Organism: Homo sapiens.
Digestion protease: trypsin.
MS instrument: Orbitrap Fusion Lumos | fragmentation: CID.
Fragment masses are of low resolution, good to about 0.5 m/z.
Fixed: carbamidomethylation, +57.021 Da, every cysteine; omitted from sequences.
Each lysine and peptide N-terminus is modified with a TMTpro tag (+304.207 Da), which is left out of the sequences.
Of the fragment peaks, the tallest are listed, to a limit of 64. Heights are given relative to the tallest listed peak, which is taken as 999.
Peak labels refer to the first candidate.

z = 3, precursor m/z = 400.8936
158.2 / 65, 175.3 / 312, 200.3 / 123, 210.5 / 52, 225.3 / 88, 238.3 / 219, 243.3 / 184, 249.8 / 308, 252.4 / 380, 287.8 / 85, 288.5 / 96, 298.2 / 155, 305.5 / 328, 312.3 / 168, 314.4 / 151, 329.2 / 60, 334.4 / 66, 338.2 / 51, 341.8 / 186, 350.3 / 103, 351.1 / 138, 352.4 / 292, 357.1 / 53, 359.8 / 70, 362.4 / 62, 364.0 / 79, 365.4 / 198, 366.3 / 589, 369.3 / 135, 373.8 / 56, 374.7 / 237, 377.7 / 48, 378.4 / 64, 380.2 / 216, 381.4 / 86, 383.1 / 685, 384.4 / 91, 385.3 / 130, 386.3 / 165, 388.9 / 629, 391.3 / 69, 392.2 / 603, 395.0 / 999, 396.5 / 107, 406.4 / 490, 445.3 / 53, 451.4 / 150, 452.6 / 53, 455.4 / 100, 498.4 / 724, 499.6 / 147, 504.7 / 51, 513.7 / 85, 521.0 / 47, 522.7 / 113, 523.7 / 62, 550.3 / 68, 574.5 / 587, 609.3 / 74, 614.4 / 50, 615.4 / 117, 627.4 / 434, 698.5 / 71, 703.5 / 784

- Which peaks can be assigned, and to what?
  175.3 y1 +R; 312.3 y2 +H; 200.3 y3²⁺ +S; 498.4 y4 +V; 249.8 y4²⁺; 627.4 y5 +E; 314.4 y5²⁺; 698.5 y6 +A; 406.4 b1 +T; 574.5 b3 +PA; 703.5 b4 +E; 352.4 b4²⁺; 158.2 y1-NH3; 378.4 a1; 395.0 p-H2O³⁺

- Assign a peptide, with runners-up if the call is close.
  TPAEVSHR
Probability correct: 0.99
Alternatives: nothing close